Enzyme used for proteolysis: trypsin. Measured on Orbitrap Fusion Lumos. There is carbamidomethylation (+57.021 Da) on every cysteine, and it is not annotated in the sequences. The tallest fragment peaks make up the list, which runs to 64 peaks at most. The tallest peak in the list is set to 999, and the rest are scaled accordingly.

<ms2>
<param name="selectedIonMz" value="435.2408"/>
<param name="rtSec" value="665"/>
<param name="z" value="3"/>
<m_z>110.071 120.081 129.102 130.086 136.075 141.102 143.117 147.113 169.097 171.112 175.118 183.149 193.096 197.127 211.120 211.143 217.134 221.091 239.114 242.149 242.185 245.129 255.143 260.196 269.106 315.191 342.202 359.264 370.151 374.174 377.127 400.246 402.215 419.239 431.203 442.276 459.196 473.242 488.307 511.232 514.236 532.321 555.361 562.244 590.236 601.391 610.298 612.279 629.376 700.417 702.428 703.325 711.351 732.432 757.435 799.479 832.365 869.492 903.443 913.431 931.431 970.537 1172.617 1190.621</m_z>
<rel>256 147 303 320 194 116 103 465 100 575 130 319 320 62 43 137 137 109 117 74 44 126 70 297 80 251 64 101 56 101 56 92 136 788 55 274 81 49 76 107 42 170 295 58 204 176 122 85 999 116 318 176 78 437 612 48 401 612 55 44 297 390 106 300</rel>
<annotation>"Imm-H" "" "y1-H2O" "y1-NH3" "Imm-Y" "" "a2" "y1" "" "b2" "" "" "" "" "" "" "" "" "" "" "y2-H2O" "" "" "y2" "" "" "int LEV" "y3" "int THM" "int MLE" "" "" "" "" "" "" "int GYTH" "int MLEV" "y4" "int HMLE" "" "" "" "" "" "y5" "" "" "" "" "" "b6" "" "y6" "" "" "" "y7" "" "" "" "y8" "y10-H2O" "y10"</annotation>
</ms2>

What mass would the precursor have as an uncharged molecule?
Neutral mass = 3 × (m/z − 1.00728) = 1302.701 Da.

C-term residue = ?
Lysine, written K.

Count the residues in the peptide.
It has 11 residues.

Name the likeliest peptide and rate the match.
  IGYTHMLEVLK (confidence 0.99)

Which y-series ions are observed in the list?
y1, y2, y3, y4, y5, y6, y7, y8 and y10.